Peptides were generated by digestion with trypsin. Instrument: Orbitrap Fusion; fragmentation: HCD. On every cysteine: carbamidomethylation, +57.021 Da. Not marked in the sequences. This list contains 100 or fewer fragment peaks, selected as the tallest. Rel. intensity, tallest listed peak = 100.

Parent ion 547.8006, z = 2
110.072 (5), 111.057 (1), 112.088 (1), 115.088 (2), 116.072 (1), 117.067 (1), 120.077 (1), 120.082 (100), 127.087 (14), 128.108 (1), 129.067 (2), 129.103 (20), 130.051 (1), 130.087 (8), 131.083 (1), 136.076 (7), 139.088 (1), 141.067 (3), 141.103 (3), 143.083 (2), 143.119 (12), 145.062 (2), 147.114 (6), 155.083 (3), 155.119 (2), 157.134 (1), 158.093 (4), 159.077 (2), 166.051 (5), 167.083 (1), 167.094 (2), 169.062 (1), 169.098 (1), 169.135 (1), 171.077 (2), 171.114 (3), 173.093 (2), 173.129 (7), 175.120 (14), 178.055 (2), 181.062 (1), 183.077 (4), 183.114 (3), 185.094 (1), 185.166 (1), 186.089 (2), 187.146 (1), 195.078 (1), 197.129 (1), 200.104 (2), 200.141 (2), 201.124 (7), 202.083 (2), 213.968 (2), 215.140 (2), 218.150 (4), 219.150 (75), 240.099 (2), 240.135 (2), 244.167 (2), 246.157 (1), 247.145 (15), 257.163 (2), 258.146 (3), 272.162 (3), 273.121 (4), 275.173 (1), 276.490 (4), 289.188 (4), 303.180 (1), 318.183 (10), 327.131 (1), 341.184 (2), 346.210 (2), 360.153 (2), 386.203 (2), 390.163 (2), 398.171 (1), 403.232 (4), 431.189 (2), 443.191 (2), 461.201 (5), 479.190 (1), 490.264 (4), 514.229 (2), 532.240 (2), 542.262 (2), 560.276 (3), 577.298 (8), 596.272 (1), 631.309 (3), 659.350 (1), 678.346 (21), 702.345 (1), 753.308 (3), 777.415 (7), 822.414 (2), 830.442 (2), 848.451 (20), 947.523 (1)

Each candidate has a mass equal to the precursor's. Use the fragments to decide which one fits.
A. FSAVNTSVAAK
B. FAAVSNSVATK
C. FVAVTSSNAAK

C
Matched b and y ion counts: 4 for A, 3 for B and 12 for C.

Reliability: 99%
Interpreted peaks: 115.09 internal AA-CO, 120.08 imm F, 129.10 y1-H2O, 130.09 y1-NH3, 143.08 internal AA, 143.12 internal VA-CO, 147.11 y1, 158.09 internal NA-CO, 171.11 internal VA, 186.09 internal NA, 200.14 y2-H2O, 201.12 y2-NH3, 202.08 internal SN, 218.15 y2, 219.15 a2, 247.15 b2, 272.16 y3-NH3, 273.12 internal SNA, 289.19 y3, 318.18 b3, 360.15 internal SSNA, 386.20 y4-NH3, 390.16 internal TSSN, 403.23 y4, 490.26 y5, 560.28 y6-NH3, 577.30 y6, 678.35 y7, 777.42 y8, 830.44 y9-H2O, 848.45 y9, 947.52 y10